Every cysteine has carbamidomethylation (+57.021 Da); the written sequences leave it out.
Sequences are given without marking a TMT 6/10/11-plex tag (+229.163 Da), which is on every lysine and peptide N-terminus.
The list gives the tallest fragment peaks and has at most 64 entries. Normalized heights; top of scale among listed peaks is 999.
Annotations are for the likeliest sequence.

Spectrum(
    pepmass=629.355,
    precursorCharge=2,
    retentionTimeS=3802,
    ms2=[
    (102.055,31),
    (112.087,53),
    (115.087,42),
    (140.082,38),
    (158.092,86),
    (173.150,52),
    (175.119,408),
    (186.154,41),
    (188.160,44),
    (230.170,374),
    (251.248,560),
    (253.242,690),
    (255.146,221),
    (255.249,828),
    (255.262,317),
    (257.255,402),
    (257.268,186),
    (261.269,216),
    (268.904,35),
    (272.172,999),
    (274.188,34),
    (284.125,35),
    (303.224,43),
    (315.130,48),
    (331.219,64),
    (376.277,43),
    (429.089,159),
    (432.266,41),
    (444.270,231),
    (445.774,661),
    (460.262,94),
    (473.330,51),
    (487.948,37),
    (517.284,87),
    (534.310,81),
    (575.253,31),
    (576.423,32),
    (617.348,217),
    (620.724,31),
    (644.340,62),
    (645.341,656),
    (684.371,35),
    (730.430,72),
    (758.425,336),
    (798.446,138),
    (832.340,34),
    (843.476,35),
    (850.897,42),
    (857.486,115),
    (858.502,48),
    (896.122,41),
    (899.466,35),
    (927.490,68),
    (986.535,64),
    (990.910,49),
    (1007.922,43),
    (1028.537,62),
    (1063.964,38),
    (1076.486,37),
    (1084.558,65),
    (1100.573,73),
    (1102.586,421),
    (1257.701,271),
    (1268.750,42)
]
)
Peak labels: 175.119 y1 +R | 272.172 y2 +P | 798.446 y7 | 927.490 y8 +E | 331.219 b1 +T | 460.262 b2 +E | 517.284 b3 +G | 645.341 b4 +Q | 758.425 b5 +I | 857.486 b6 +V | 986.535 b7 +E | 158.092 y1-NH3 | 255.146 y2-NH3 | 303.224 a1 | 432.266 a2 | 617.348 a4 | 730.430 a5 | 1257.701 precursor | 315.130 int. EGQ | 102.055 imm. E | 112.087 imm. R-NH3 | 230.170 cleaved tag
Best match: TEGQIVEPR (confidence 0.99)
PTMs: only the fixed ones; Elemental formula: C51[13C]4H93N14[15N]O18; Monoisotopic mass: 1256.6928 Da; Explained intensity: 43%; Bonds covered: 8 of 8; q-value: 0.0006; Source protein: Inosine triphosphate pyrophosphatase (ITPA, A0A3Q2CCM0); Taxon: Cyprinodon variegatus; Measured neutral mass: 1256.695 Da

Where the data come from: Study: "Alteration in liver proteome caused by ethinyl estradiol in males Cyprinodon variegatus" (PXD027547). Species sampled: Cyprinodon variegatus. For digestion, trypsin was used. What were the spectra measured on? LTQ Orbitrap Elite.